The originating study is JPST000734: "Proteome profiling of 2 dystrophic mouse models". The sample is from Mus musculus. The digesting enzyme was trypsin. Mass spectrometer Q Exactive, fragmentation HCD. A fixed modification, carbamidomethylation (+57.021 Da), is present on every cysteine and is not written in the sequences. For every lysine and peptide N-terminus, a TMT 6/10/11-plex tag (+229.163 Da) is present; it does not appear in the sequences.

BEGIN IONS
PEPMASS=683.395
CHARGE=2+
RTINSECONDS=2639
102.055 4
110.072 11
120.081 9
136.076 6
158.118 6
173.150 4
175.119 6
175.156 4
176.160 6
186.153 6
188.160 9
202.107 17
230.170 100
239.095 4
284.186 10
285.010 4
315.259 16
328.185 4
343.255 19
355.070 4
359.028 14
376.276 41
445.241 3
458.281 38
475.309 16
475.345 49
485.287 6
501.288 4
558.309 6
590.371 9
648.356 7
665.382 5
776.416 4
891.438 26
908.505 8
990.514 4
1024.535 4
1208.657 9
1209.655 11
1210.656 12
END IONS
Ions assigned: 376.28 -> y1+ +K, 475.35 -> y2+ +V, 590.37 -> y3+ +D, 908.51 -> y5+ +W[+3.9949]Q, 343.26 -> b1+ +L, 458.28 -> b2+ +D, 648.36 -> b3+ +W[+3.9949], 776.42 -> b4+ +Q, 891.44 -> b5+ +D, 990.51 -> b6+ +V, 315.26 -> a1+, 230.17 -> whole tag
Ranking:
* LDW[+3.9949]QDVK (90%)
Molecular formula: C56[13C]8H102N12[15N]2O18 | Theoretical neutral mass: 1364.7706 Da | Share of listed intensity explained: 61% | Bond coverage: 6 of 6 | Protein match: Small ribosomal subunit protein uS5m (Mrps5, Q99N87) | Position in protein: 408-414 | Organism: Mus musculus | Observed mass: 1364.775 Da